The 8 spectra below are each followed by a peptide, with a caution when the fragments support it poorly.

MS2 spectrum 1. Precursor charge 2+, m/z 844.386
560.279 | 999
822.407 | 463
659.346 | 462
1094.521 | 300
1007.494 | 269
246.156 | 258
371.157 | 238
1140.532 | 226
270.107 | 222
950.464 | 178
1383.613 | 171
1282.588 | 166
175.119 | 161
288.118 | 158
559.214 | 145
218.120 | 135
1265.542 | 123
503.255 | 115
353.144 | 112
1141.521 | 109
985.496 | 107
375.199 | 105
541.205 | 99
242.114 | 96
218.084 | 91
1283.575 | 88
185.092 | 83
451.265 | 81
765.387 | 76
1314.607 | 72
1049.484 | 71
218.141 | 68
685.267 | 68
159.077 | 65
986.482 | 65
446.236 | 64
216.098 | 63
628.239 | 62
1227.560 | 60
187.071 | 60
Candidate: GTNTSSPYDAGADYLR
Match confidence: probable, 90%
Alternatives: -
Backbone bonds with an ion: 7 of 15
Stretches of unproven order: G1-T2, N3-T4, P7-D9, A10-D13, Y14-L15
Fragment matches: 159.08 is b2, 175.12 is y1, 451.27 is y3, 765.39 is y7, 1140.53 is y10, 1227.56 is y11, 1314.61 is y12

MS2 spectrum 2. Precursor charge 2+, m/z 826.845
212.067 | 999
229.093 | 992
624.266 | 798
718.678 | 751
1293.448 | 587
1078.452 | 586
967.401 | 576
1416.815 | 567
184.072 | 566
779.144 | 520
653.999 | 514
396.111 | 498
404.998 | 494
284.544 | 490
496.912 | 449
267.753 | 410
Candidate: NNNSQQDIDSENM[+15.9949]K
Match confidence: possible, 60%
Alternatives: -
Fragment matches: 212.07 is b2-NH3, 229.09 is b2, 624.27 is y5, 967.40 is y8, 1078.45 is y9-NH3

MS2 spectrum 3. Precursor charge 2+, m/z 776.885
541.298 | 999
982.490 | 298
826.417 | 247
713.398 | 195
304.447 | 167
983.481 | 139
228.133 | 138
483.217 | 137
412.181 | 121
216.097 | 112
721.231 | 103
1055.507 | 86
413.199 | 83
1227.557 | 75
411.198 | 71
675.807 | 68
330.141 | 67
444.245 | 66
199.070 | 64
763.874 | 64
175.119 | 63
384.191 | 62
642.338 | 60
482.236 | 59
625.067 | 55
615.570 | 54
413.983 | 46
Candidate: QSNVAAPGDATPPAEK
Match confidence: probable, 90%
Alternatives: -
Backbone bonds with an ion: 6 of 15
Stretches of unproven order: Q1-S2, V4-A6, P7-A10, P13-K16
Fragment matches: 199.07 is b2-NH3, 216.10 is b2, 330.14 is b3, 411.20 is b4-H2O, 412.18 is b4-NH3, 444.25 is y4, 482.24 is b5-H2O, 483.22 is b5-NH3, 541.30 is y5, 642.34 is y6, 982.49 is y10

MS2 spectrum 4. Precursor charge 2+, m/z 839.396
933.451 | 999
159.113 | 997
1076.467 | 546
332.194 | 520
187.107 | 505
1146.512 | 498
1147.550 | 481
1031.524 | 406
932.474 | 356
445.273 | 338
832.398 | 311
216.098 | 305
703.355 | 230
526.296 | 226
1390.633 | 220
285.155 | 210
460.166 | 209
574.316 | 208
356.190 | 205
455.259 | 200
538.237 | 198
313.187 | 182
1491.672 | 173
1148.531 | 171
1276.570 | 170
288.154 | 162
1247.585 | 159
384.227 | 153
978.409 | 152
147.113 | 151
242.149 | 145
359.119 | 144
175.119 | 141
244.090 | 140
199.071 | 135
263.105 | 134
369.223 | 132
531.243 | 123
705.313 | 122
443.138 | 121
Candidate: ENMEKLTEERDQR
Match confidence: confident, 99%
Alternatives: -
Backbone bonds with an ion: 6 of 12
Stretches of unproven order: E1-N2, M3-L6, R10-Q12
Fragment matches: 175.12 is y1, 216.10 is a2, 244.09 is b2, 574.32 is y4, 703.36 is y5, 832.40 is y6, 933.45 is y7

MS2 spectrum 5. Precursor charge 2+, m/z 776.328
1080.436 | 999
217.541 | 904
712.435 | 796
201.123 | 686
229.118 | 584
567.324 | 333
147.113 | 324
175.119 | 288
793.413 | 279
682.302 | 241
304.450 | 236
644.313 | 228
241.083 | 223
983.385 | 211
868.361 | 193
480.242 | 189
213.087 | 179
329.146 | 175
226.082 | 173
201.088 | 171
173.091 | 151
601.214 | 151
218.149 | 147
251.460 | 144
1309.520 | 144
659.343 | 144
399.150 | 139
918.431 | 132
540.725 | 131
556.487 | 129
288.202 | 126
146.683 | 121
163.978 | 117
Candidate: VEENPDADSDFDAK
Match confidence: confident, 99%
Alternatives: -
Backbone bonds with an ion: 8 of 13
Stretches of unproven order: V1-E2, E3-N4, A7-D8, S9-D10, F11-D12
Fragment matches: 147.11 is y1, 201.12 is a2, 213.09 is PD internal, 218.15 is y2, 229.12 is b2, 399.15 is PDAD internal, 480.24 is y4, 540.73 is y10++, 682.30 is y6, 868.36 is y8, 983.39 is y9, 1080.44 is y10

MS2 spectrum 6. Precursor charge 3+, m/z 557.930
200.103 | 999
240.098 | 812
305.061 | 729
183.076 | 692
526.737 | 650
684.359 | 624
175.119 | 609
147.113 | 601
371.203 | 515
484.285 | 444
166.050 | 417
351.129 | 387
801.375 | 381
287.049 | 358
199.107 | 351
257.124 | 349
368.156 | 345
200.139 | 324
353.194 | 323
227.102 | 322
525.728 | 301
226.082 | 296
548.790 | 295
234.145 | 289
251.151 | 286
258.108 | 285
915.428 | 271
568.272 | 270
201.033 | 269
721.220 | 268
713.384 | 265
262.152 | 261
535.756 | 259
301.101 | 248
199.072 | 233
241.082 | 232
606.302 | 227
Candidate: AQEQQQQM[+15.9949]AELHSK
Match confidence: probable, 90%
Alternatives: -
Backbone bonds with an ion: 5 of 13
Stretches of unproven order: A1-Q2, E3-E10
Fragment matches: 147.11 is y1, 183.08 is b2-NH3, 200.10 is b2, 234.15 is y2, 353.19 is y3-H2O, 371.20 is y3, 484.29 is y4

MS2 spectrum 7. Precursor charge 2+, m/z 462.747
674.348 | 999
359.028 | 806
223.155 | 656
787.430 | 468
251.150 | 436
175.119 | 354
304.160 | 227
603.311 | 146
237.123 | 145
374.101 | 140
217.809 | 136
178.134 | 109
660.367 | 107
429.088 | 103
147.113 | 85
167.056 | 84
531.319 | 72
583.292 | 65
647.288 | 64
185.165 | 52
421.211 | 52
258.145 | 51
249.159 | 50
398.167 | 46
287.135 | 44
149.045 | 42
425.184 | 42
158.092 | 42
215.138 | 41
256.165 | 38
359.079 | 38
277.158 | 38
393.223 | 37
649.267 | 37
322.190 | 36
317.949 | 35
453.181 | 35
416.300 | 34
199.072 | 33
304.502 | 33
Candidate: HLAAVEER
Match confidence: confident, 99%
Alternatives: -
Backbone bonds with an ion: 6 of 7
Stretches of unproven order: V5-E6
Fragment matches: 158.09 is y1-NH3, 175.12 is y1, 223.16 is a2, 251.15 is b2, 256.17 is LAA internal, 287.14 is y2-NH3, 304.16 is y2, 322.19 is b3, 393.22 is b4, 603.31 is y5, 674.35 is y6, 787.43 is y7

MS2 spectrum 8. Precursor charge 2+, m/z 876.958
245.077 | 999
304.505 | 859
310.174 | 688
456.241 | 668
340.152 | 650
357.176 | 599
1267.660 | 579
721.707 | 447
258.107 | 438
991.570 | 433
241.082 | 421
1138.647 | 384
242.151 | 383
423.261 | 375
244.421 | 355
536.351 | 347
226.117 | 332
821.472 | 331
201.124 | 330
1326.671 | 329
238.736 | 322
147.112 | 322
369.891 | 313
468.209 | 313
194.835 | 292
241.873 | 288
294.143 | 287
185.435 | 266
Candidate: EDLQEFLGGEVLLYK
Match confidence: confident, 99%
Alternatives: -
Backbone bonds with an ion: 8 of 14
Stretches of unproven order: E1-D2, L3-E5, L7-G8, G9-V11
Fragment matches: 147.11 is y1, 245.08 is b2, 310.17 is y2, 340.15 is b3-H2O, 357.18 is DLQ internal, 423.26 is y3, 468.21 is b4-H2O, 536.35 is y4, 821.47 is y7, 991.57 is y9, 1138.65 is y10

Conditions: The sample material stems from Homo sapiens. The peptides result from digestion with trypsin. These spectra were measured on Q Exactive HF. Where isotope peaks gave a fragment's charge, it was converted to its singly charged m/z.